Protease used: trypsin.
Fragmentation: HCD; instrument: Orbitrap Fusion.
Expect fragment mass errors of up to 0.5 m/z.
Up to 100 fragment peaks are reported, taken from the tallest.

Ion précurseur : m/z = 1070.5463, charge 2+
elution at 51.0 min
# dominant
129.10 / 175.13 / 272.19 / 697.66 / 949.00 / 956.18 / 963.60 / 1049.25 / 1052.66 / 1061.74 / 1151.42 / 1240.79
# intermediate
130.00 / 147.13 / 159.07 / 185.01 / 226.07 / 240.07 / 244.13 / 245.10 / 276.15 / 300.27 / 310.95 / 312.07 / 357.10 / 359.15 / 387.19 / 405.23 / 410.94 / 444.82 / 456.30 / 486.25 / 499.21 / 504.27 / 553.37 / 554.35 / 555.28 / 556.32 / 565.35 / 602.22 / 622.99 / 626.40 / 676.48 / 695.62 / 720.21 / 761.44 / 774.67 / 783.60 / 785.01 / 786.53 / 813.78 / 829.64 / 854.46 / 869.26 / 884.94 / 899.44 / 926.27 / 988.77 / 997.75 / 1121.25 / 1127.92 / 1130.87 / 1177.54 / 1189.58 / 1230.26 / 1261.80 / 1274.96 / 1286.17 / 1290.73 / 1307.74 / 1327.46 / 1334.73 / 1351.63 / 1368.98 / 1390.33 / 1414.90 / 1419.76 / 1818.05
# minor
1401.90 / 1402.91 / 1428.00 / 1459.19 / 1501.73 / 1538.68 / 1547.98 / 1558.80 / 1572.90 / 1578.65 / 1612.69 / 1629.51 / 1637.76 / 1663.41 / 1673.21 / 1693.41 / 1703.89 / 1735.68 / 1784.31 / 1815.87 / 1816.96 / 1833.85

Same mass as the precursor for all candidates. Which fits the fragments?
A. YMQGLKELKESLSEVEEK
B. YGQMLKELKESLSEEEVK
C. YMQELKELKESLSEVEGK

YMQGLKELKESLSEVEEK, labeled A.

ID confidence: almost certain, 99%
Peak identities: 129.10 y(1)-H2O; 147.13 y(1); 276.15 y(2); 405.23 y(3); 486.25 y(4)-H2O; 504.27 y(4); 720.21 y(6); 963.60 b(8); 997.75 b(17)++; 1049.25 y(9); 1061.74 parent-H2O++; 1177.54 y(10); 1290.73 y(11); 1307.74 b(11); 1419.76 y(12); 1735.68 b(15)